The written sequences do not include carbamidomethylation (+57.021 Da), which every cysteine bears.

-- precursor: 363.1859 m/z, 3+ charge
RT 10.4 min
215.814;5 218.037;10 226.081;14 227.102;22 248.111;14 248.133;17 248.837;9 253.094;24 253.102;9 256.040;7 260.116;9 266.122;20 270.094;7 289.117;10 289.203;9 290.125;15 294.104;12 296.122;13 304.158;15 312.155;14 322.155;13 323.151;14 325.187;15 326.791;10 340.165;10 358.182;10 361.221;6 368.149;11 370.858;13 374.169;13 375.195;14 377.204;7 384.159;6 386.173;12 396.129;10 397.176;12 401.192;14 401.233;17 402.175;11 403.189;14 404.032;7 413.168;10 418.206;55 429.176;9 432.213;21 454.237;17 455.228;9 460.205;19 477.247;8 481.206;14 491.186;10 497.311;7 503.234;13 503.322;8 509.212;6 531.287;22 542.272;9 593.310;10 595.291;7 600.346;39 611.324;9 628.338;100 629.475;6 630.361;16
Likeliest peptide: GHAGHPLNER
Reliability: firm
Modifications: none; Calculated mass: 1086.5319 Da; Backbone bonds with an ion: 6 of 9; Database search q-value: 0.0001; Species: Caulobacter vibrioides
Ions assigned:
mz,ion
304.158,y2
418.206,y3
531.287,y4
628.338,y5
266.122,b3
323.151,b4
460.205,b5
611.324,y5-NH3
248.111,b3-H2O
325.187,internal PLN

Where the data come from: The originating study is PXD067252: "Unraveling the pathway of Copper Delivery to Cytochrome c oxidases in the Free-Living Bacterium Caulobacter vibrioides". organism=Caulobacter vibrioides NA1000. The sample: strain: NA1000; material: whole cells. Protease used: trypsin. Source instrument: timsTOF Pro.